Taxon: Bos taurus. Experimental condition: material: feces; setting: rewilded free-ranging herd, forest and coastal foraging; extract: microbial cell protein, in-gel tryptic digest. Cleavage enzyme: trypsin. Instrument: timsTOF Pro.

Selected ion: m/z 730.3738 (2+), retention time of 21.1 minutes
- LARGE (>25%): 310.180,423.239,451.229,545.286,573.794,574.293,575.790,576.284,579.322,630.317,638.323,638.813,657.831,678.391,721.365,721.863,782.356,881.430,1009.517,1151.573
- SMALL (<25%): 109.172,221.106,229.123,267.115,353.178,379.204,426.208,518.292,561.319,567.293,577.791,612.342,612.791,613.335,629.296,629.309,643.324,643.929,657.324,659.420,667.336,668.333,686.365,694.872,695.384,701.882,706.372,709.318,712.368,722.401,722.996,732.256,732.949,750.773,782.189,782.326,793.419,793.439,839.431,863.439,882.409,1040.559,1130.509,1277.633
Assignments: 310.180 (y2), 451.229 (b4), 561.319 (b5-H2O), 573.794 (y9++), 574.293 (y9++ isotope), 575.790 (b10++), 579.322 (b5), 629.309 (y10-H2O++), 638.323 (y10++), 657.324 (b11++), 657.831 (b11++ isotope), 667.336 (y5), 678.391 (b6), 721.365 (p-H2O++), 721.863 (p-NH3++), 782.356 (y6), 793.419 (b7), 881.430 (y7), 1009.517 (y8)
First choice: ALEHKVDLEDYK
P(correct): 99%
Alternative assignments: none found
PTMs: none
Elemental formula: C65H102N16O22
Monoisotopic mass: 1458.7355 Da
Precursor error: -1.7 ppm
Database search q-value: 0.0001
Organism: Bos taurus
Precursor neutral mass: 1458.733 Da